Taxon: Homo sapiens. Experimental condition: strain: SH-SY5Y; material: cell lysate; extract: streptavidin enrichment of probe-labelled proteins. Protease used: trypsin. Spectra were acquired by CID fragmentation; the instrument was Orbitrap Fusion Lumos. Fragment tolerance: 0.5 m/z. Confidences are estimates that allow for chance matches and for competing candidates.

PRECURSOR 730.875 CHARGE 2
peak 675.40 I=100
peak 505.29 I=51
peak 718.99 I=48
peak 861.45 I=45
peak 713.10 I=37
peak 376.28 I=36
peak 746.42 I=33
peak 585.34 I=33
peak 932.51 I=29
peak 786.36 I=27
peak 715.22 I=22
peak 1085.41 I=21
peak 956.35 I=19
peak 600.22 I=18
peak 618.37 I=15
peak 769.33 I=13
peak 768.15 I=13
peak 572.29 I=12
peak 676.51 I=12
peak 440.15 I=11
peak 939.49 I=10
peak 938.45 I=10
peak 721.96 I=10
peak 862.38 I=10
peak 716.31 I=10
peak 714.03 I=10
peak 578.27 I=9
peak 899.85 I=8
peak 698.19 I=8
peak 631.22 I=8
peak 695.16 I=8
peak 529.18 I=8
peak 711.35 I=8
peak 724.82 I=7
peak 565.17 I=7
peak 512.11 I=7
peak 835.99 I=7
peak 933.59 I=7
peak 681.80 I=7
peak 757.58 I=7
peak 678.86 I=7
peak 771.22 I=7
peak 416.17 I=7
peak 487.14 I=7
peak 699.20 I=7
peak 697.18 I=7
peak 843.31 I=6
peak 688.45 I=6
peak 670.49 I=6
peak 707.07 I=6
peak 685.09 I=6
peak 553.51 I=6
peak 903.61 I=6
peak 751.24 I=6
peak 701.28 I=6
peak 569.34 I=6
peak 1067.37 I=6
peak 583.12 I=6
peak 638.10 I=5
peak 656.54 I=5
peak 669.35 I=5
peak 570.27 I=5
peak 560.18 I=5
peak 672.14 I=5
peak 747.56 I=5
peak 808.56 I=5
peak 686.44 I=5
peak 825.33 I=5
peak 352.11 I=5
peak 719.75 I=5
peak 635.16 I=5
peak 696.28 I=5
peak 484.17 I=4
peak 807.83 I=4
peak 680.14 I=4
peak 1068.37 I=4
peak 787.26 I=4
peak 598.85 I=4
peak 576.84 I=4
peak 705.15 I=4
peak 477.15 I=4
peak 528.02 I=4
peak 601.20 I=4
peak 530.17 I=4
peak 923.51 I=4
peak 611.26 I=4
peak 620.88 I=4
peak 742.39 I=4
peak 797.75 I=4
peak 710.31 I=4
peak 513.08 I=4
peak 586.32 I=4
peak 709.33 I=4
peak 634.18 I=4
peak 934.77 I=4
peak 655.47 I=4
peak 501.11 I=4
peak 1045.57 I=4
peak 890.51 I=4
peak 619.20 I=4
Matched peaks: 376.28 is y1 | 505.29 is y2 | 618.37 is y3 | 675.40 is y4 | 746.42 is y5 | 861.45 is y6 | 932.51 is y7 | 1045.57 is y8 | 416.17 is b4 | 529.18 is b5 | 600.22 is b6 | 715.22 is b7 | 786.36 is b8 | 843.31 is b9 | 956.35 is b10 | 1085.41 is b11 | 512.11 is b5-NH3 | 698.19 is b7-NH3 | 769.33 is b8-NH3 | 825.33 is b9-H2O | 938.45 is b10-H2O | 721.96 is precursor-H2O 2+ | 601.20 is b6 isotope | 619.20 is y3 isotope | 676.51 is y4 isotope | 716.31 is b7 isotope | 747.56 is y5 isotope | 787.26 is b8 isotope | 862.38 is y6 isotope | 933.59 is y7 isotope
Likeliest peptide: ANDDLADAGLEK[+229.1629]
Confidence in the match: near certain
Formula: C58[13C]4H102N15[15N]O24
Explained intensity: 52%
Bonds covered: 8 of 11
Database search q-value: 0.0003
Measured neutral mass: 1459.735 Da